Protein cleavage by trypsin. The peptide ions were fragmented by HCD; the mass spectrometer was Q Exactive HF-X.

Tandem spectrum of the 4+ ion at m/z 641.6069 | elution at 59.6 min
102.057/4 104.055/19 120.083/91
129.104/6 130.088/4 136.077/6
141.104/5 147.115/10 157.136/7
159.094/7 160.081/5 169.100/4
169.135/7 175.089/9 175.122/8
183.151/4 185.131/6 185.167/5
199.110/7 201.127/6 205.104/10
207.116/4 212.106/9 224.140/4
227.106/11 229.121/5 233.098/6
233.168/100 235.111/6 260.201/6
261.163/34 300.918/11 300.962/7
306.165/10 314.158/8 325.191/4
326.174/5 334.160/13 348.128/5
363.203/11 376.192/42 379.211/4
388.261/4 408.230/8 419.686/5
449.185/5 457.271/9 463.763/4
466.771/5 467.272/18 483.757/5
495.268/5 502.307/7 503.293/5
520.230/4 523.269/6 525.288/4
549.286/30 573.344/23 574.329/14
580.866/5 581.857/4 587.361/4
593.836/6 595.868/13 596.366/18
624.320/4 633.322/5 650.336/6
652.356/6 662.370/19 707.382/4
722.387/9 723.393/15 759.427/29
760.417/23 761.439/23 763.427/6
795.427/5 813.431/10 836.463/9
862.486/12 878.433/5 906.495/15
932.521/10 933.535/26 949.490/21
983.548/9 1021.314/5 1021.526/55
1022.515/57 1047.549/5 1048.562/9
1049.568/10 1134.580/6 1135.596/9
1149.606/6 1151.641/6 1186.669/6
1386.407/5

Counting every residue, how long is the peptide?
23 residues.

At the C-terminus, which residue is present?
Arginine [R].

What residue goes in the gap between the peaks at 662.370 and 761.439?
Delta = 99.069; match: valine (V) (residue mass 99.068).

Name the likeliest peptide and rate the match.
1. FLHTLSNLGPAPEPNLTVLWSTR 99%

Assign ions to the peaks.
233.168 a2, 120.083 immonium F, 261.163 b2, 549.286 y4, 761.439 y6, 662.370 y5, 862.486 y7, 363.203 y3, 813.431 b7, 1135.596 b21-H2O^2, 983.548 b9, 175.122 y1, 159.094 immonium W, 1151.641 b11, 593.836 y10^2, 1186.669 y10, 483.757 b9-NH3^2, 795.427 b7-H2O, 102.057 immonium E, 463.763 b8^2, 325.191 PNL internal
Likely interfering peptide: FLDFWANQIK [z=2] - 147.115 y1, 260.201 y2, 376.192 b3, 388.261 y3, 502.307 y4, 573.344 y5, 759.427 y6, 906.495 y7, 1021.526 y8